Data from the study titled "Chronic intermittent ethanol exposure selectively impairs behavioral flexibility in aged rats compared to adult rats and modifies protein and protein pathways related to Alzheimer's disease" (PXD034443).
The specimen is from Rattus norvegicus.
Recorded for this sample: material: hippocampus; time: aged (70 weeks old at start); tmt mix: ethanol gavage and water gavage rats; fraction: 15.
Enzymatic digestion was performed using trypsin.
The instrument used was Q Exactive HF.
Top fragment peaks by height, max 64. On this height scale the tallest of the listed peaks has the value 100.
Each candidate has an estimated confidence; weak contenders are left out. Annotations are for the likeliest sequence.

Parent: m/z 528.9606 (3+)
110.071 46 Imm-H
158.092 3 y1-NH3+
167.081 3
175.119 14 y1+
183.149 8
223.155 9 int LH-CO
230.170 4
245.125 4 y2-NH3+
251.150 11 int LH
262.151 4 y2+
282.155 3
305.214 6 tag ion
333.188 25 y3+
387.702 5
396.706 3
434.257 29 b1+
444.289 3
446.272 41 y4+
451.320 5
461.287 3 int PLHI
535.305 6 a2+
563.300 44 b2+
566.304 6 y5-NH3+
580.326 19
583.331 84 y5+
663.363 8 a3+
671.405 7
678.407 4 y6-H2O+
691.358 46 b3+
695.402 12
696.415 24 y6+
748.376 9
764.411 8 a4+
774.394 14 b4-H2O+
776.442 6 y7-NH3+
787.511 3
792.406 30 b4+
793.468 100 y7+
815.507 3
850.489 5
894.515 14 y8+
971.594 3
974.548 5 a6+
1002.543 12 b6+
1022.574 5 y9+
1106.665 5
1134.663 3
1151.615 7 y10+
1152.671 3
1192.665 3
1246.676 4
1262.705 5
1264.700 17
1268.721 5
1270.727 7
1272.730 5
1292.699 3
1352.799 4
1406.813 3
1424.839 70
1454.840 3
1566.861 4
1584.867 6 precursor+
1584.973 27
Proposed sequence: (+304.21)-EEQTPLHIASR
Confidence: 99%
Modifications: a TMTpro tag on the N-terminus
Elemental formula: C62[13C]7H114N18[15N]2O22
Monoisotopic mass: 1583.8592 Da
Mass error: +0.5 ppm
Bond coverage: 10 of 10
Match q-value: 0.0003
Measured neutral mass: 1583.860 Da
Order not fixed by the main ion series: none